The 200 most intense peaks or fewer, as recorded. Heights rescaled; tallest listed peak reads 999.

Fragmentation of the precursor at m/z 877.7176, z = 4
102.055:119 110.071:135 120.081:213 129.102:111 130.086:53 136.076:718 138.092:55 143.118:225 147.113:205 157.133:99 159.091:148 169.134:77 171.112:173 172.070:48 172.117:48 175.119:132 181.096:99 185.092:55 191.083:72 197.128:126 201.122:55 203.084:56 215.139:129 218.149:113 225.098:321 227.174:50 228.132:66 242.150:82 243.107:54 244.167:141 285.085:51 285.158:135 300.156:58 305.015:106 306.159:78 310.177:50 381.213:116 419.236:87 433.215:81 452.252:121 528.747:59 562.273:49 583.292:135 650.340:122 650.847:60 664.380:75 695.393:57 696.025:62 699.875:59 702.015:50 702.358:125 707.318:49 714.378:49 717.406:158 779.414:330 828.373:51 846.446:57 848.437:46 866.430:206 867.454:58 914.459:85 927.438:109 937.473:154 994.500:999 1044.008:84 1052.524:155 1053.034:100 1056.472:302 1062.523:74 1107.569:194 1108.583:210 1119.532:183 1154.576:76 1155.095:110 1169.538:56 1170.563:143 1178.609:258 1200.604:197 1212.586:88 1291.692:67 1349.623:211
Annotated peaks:
| m/z | ion |
|---|---|
| 110.071 | immonium H |
| 120.081 | immonium F |
| 129.102 | y1-H2O |
| 130.086 | y1-NH3 |
| 136.076 | immonium Y |
| 143.118 | GL-CO internal |
| 147.113 | y1 |
| 169.134 | PV-CO internal |
| 171.112 | GL internal |
| 172.070 | NG internal |
| 172.117 | GL internal iso1 |
| 185.092 | SP internal |
| 197.128 | PV internal |
| 201.122 | y2-NH3 |
| 203.084 | MA internal |
| 215.139 | IT internal |
| 218.149 | y2 |
| 225.098 | b2 |
| 227.174 | LL internal |
| 242.150 | ALG internal |
| 243.107 | ANG internal |
| 381.213 | y3 |
| 452.252 | y4 |
| 583.292 | y5 |
| 650.340 | b12(2+) |
| 650.847 | b12(2+) iso1 |
| 699.875 | b13(2+) |
| 702.015 | b20(3+) |
| 779.414 | y7 |
| 848.437 | y8-H2O |
| 866.430 | y8 |
| 937.473 | y9 |
| 994.500 | y10 |
| 1044.008 | b20-NH3(2+) |
| 1052.524 | b20(2+) |
| 1053.034 | b20(2+) iso1 |
| 1107.569 | y11 |
| 1178.609 | y12 |
| 1200.604 | b11 |
| 1291.692 | y13 |
Top candidate: HSPLVHSITNNVVTNFTANGLLALGASPVMAYAK, high
Molecular formula: C157H251N43O46S
Theoretical neutral mass: 3506.8344 Da
Precursor error: +2.0 ppm
Intensity explained: 61%
Bonds covered: 17 of 33
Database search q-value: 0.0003
Taxon: Bacillus subtilis
Measured neutral mass: 3506.841 Da

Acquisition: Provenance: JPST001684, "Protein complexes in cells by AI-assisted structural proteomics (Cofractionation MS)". Material from Bacillus subtilis subsp. subtilis str. 168 was analysed. The sample: strain: 168. Proteolytic enzyme: trypsin. Data acquired on Q Exactive.